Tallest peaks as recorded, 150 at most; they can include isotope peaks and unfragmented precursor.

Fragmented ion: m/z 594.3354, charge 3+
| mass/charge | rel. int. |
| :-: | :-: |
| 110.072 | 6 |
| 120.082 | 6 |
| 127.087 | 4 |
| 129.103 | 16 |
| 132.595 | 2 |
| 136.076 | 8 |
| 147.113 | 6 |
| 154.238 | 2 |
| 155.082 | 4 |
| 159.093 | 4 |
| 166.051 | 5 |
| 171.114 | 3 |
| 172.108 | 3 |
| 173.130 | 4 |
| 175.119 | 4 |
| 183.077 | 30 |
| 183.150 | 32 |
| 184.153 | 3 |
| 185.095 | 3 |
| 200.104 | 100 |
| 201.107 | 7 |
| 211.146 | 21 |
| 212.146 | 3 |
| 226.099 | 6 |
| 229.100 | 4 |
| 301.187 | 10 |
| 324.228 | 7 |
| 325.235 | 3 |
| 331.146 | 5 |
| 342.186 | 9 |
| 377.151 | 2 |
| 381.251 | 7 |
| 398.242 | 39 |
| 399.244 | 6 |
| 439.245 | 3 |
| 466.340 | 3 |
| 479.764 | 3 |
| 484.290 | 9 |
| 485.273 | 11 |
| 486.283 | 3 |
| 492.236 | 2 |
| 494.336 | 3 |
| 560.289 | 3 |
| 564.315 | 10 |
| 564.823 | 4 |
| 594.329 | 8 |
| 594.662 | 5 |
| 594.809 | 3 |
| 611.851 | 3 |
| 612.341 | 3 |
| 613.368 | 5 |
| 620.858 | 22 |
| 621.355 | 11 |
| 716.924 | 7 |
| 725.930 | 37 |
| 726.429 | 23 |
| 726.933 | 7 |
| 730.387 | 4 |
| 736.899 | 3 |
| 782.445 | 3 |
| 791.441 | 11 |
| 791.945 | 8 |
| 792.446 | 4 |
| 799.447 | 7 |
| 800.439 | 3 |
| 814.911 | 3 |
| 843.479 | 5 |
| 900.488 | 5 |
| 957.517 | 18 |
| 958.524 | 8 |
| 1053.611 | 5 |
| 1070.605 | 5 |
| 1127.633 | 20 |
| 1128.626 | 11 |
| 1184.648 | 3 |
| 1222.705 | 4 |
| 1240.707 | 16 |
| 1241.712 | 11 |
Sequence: AQMPILGLGTWKSPPGK
P(correct): 99%
Next best: none found
Modifications: none
Intensity explained: 85%
Bonds covered: 13 of 16
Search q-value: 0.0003
From protein: Aldo-keto reductase family 1 member B1 isoform X1 (AKR1B1, A0A6J0V4A6)
Protein's organism: Pogona vitticeps
Neutral mass: 1779.984 Da
Stretches of unproven order: A1-Q2, P4-I5, P15-G16
Labelled peaks:
200.104,b2
398.242,y4
725.930,y14(2+)
183.150,int PI-CO
183.077,b2-NH3
726.429,y14(2+) M+1
620.858,y12(2+)
211.146,int PI
1127.633,y11
957.517,y9
129.103,y1-H2O
1240.707,y12
1241.712,y12 M+1
485.273,y5
791.441,y15(2+)
621.355,y12(2+) M+1
301.187,y3
564.315,y11(2+)
484.290,y14(3+)
342.186,int MPI
791.945,y15(2+) M+1
958.524,y9 M+1
594.329,precursor(3+)
381.251,int PILG
726.933,y14(2+) M+2
201.107,int MP-CO
324.228,int PIL
799.447,y7
716.924,y14-H2O(2+)
399.244,y4 M+1
147.113,y1
331.146,b3
613.368,y6
594.662,precursor(3+) M+1
1070.605,y10
900.488,y8
159.093,imm W
155.082,int PG
229.100,int MP
792.446,y15(2+) M+2
127.087,int PG-CO
1222.705,y12-H2O
184.153,int PI-CO M+1
172.108,a2
325.235,int PIL M+1
171.114,int LG
782.445,y15-H2O(2+)
212.146,int PI M+1
611.851,y12-H2O(2+)
494.336,int PILGL
612.341,y12-NH3(2+)

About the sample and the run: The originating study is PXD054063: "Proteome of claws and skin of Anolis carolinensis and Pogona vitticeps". Organisms in this study: Anolis carolinensis and Pogona vitticeps. Sample conditions: material: back skin. Protein digestion was performed with trypsin. Tandem mass spectra were obtained on Orbitrap Exploris 480 by means of HCD fragmentation.